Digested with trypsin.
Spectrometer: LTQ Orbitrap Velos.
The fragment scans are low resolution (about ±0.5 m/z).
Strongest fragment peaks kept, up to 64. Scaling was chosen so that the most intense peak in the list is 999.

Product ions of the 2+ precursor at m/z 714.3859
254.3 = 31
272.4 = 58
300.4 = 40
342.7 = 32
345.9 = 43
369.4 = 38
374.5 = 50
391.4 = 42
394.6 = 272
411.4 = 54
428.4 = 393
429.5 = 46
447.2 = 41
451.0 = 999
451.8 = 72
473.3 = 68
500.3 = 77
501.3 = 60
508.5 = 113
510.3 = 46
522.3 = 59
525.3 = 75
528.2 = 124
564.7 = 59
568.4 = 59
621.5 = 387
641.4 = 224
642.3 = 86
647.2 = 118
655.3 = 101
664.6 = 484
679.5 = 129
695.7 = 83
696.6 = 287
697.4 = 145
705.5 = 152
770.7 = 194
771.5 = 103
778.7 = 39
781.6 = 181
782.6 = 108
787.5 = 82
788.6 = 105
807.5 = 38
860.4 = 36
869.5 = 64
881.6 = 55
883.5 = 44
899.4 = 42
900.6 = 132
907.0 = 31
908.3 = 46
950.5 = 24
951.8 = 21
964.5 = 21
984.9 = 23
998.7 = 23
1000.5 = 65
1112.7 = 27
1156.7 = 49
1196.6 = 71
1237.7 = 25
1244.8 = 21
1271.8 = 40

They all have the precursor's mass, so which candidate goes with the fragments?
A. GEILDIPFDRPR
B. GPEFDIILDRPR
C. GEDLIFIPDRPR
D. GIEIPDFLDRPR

Option A: GEILDIPFDRPR. How many b and y ions match? 14 for A, 4 for B, 9 for C and 8 for D.

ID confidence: confident, 99%
Peak labels: {"y2-H2O": 254.3, "y6^2": 394.6, "y3-NH3": 411.4, "y3": 428.4, "y3+i": 429.5, "y7^2": 451.0, "a5": 500.3, "y8^2": 508.5, "b5-H2O": 510.3, "y4-H2O": 525.3, "b5": 528.2, "y10^2": 621.5, "b6": 641.4, "b6+i": 642.3, "precursor-H2O^2": 705.5, "y6": 787.5, "y7-NH3": 883.5, "y7": 900.6, "b9": 1000.5, "b10": 1156.7}